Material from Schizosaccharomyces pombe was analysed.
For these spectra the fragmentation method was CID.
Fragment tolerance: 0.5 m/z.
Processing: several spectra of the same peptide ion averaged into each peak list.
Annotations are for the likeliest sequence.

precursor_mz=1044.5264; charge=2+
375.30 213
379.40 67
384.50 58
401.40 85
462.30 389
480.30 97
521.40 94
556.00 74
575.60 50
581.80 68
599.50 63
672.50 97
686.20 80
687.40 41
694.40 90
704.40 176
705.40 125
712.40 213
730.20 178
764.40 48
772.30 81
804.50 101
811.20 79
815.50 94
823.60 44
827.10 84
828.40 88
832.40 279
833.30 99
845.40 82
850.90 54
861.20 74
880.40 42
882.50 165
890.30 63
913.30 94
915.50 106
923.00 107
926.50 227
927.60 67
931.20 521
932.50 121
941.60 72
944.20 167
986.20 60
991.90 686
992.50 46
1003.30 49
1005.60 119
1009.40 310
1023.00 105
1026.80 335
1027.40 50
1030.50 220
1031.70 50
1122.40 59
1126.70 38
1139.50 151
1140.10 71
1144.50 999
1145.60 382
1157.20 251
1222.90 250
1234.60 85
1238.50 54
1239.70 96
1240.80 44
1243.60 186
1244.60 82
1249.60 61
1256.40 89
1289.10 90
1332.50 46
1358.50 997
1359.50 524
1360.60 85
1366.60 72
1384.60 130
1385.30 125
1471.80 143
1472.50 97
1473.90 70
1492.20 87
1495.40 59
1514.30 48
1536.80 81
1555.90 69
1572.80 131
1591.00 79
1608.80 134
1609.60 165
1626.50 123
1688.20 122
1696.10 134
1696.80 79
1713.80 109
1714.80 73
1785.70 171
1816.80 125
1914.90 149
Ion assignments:
| m/z | ion |
|---|---|
| 375.30 | y3 |
| 462.30 | y4 |
| 704.40 | y6 |
| 832.40 | y7 |
| 931.20 | y8 |
| 1030.50 | y9 |
| 1144.50 | y10 |
| 1243.60 | y11 |
| 1358.50 | y12 |
| 1471.80 | y13 |
| 1572.80 | y14 |
| 1816.80 | y16 |
| 730.20 | b7 |
| 845.40 | b8 |
| 1256.40 | b12 |
| 1384.60 | b13 |
| 1713.80 | b16 |
| 686.20 | y6-H2O |
| 1126.70 | y10-H2O |
| 991.90 | y18-H2O(2+) |
| 712.40 | b7-H2O |
| 926.50 | b9-H2O |
| 1139.50 | b11-H2O |
| 1238.50 | b12-H2O |
| 1366.60 | b13-H2O |
| 1608.80 | b15-H2O |
| 1609.60 | b15-NH3 |
| 1696.80 | b16-NH3 |
| 944.20 | b9 or y17(2+) |
| 833.30 | y7+i |
| 927.60 | b9-H2O+i |
| 1031.70 | y9+i |
| 1145.60 | y10+i |
| 1244.60 | y11+i |
| 1359.50 | y12+i |
| 1714.80 | b16+i |
Proposed sequence: SLAEDTIDVNVVQELSAER
Confidence: 0.99
Close rivals: -
Calculated mass: 2087.0382 Da; Cleavages seen: 12 of 18; Source protein: Nucleoporin nup184 (nup184, Q9P7M8); Location: 1232-1250; Order taken from the database: S1-A3, E4-D5, E14-L15, A17-R19